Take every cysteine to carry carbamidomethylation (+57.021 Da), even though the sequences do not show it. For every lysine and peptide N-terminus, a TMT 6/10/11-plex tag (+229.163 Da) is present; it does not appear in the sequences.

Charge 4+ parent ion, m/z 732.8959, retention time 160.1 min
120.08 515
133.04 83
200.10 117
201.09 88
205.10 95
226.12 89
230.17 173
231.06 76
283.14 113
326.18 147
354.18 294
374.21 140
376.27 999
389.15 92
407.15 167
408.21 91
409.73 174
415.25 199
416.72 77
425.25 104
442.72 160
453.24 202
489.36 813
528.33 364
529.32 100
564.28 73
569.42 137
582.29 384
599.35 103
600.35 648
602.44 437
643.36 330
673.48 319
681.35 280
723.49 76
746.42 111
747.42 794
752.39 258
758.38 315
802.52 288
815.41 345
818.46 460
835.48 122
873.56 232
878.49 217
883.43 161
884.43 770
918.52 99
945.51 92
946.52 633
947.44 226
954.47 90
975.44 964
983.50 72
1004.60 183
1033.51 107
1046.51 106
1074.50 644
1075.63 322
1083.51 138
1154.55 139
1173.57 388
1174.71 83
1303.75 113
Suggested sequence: NAIDDGCVVPGAGAVEVAMAEALIK - 99%
Formula: C121[13C]8H216N30[15N]2O40S2
Monoisotopic mass: 2927.5502 Da
Precursor error: +1.5 ppm
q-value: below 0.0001
Precursor neutral mass: 2927.554 Da
Residues the ladder does not order: N1-A2, P10-V15
Annotation: y(1) 376.27, y(2) 489.36, y(3) 602.44, y(4) 673.48, y(5) 802.52, y(6) 873.56, y(7) 1004.60, y(8) 1075.63, y(9) 1174.71, y(10) 1303.75, y(16)^2 878.49, b(2) 415.25, b(3) 528.33, b(4) 643.36, b(5) 758.38, b(6) 815.41, b(7) 975.44, b(8) 1074.50, b(9) 1173.57, y(8)-H2O^2 529.32, a(7) 947.44, a(8) 1046.51, AGA internal 200.10, AE internal 201.09, PGA internal 226.12, DD internal 231.06, PGAG internal 283.14, PGAGA internal 354.18, PGAGAV internal 453.24, immonium C(cam) 133.04, intact tag 230.17

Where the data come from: Organism: Felis catus. Sample conditions: material: kidney cortex. Proteins were proteolysed with trypsin. Measured on Orbitrap Fusion Lumos.